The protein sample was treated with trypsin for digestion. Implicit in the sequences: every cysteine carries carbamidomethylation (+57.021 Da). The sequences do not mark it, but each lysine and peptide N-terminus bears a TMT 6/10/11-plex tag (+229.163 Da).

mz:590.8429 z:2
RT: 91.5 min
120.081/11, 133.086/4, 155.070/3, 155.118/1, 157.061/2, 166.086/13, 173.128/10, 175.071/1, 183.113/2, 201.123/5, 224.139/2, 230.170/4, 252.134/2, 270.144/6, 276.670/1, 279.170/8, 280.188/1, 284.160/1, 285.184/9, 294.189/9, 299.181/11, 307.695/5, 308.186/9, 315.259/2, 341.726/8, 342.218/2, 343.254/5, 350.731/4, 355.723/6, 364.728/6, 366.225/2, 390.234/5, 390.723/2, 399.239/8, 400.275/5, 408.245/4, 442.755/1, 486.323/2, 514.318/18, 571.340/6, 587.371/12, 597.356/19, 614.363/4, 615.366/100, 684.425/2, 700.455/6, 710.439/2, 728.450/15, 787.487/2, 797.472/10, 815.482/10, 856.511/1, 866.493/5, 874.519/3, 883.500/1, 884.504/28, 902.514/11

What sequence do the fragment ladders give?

Neutral precursor mass: 1179.671 Da, from m/z 590.8429 at charge 2+.

Series: b; read from: N-terminus; start: a proton (1.007):
b1 343.254: +342.247 = L/I with the terminal +229.16
b2 400.275: +57.021 = G
b3 514.318: +114.043 = N
b4 615.366: +101.048 = T
b5 728.450: +113.084 = L/I
b6 815.482: +87.032 = S
b7 902.514: +87.032 = S
Step from the last b ion to MH+ less water: 260.15 = a gap, perhaps F + L/I

Partial sequence: LGNTLSS<gap 260.15>. Mass does not tell L from I, so L stands for either.

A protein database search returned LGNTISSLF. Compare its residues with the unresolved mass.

LF accounts for the 260.15 gap (calc. 260.152).
Total: 1179.670 Da calculated, 1179.671 Da from the precursor.

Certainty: 99%
Annotation: y1 at 166.086, y2 at 279.170, b1 at 343.254, b2 at 400.275, b3 at 514.318, b4 at 615.366, b5 at 728.450, b6 at 815.482, b7 at 902.514, b4-H2O at 597.356, b5-H2O at 710.439, b6-H2O at 797.472, b7-H2O at 884.504, a1 at 315.259, a3 at 486.323, a4 at 587.371, a5 at 700.455, a6 at 787.487, a7 at 874.519, internal SS-H2O at 157.061, internal IS-CO at 173.128, internal SS at 175.071, internal IS-H2O at 183.113, internal IS at 201.123, immonium F at 120.081, whole tag at 230.170